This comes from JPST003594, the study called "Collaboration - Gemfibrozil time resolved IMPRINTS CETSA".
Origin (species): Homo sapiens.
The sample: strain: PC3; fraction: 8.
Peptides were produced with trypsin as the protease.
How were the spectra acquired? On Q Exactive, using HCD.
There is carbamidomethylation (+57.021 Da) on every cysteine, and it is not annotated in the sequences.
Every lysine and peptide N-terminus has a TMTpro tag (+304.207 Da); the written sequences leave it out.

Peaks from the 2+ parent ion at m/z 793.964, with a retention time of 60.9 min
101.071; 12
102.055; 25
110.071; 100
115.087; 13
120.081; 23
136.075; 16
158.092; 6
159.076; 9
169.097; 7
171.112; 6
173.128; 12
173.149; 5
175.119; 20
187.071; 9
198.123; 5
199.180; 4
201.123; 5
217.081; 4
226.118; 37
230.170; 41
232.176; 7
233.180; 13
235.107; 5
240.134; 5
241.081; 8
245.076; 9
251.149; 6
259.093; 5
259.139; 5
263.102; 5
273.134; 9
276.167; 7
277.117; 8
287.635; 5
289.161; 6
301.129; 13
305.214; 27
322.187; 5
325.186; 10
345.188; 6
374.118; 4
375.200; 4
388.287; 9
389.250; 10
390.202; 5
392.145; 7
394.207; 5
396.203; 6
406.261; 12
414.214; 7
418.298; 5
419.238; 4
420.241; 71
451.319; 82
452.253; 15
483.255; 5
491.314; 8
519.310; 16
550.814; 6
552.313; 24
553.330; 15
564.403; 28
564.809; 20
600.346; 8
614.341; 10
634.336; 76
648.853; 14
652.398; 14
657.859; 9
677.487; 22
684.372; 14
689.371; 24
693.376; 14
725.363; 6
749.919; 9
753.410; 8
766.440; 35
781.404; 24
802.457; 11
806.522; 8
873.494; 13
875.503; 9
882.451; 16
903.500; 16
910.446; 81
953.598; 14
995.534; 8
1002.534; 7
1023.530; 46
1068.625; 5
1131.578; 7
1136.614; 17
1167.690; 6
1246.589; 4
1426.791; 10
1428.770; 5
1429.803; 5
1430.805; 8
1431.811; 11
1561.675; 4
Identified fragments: {"102.055": "imm E", "120.081": "imm F", "305.214": "cleaved tag", "390.202": "internal-FEL", "392.145": "internal-DFE", "420.241": "b1", "451.319": "y1", "491.314": "a2", "519.310": "b2", "564.403": "y2", "634.336": "b3", "677.487": "y3", "753.410": "a4", "781.404": "b4", "806.522": "y4", "882.451": "a5", "910.446": "b5", "953.598": "y5", "995.534": "a6", "1023.530": "b6", "1068.625": "y6", "1136.614": "b7", "1167.690": "y7"}
Sequence: DVDFELIK - 0.99
Modifications: only the fixed ones
Chemical formula: C61[13C]14H121N11[15N]4O21
Protein: T-complex protein 1 subunit epsilon (CCT5, P48643)
Protein positions: 203-210
Stretches of unproven order: none